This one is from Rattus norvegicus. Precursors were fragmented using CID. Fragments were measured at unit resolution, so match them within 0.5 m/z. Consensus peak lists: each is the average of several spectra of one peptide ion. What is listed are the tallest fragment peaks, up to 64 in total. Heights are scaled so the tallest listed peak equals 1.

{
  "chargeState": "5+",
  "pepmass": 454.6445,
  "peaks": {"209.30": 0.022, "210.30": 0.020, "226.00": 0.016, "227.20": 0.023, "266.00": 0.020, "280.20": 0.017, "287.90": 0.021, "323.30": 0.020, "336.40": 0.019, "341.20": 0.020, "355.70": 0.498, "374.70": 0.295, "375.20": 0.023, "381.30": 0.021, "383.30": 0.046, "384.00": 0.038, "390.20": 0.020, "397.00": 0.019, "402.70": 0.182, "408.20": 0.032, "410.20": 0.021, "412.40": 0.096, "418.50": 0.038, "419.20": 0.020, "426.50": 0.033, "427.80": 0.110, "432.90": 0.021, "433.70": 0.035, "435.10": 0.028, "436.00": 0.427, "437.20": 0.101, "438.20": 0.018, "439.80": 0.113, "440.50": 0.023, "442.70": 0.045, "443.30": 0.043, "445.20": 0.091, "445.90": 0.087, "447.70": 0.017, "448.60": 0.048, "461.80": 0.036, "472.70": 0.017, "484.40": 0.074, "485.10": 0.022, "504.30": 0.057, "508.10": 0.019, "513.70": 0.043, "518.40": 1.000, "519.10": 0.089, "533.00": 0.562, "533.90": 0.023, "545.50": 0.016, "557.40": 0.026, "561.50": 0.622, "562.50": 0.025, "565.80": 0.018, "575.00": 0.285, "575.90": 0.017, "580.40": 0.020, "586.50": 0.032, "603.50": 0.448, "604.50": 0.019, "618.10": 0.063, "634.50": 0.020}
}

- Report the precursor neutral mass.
  The value is 2268.186 Da, the product of (m/z − 1.00728) and 5.

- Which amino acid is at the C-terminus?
  K, that is, lysine.

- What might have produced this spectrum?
  1) RAEEEHLGILGPLIHADVGDK, confident

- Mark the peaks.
  y8^2 = 427.80, y10^2 = 533.00, y10^3 = 355.70, y11^2 = 561.50, y11^3 = 374.70, y12^3 = 412.40, b9^2 = 518.40, b10^2 = 575.00, b11^2 = 603.50, b11^3 = 402.70

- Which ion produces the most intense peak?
  That peak, m/z 518.40, is b9^2: the first 9 residues (RAEEEHLGI), charge 2+.

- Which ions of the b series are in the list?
  b9, b10 and b11.

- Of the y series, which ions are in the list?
  y8, y10, y11 and y12.

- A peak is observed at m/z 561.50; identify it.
  Peak at m/z 561.50, assigned y11^2: the last 11 residues (GPLIHADVGDK), charge 2+.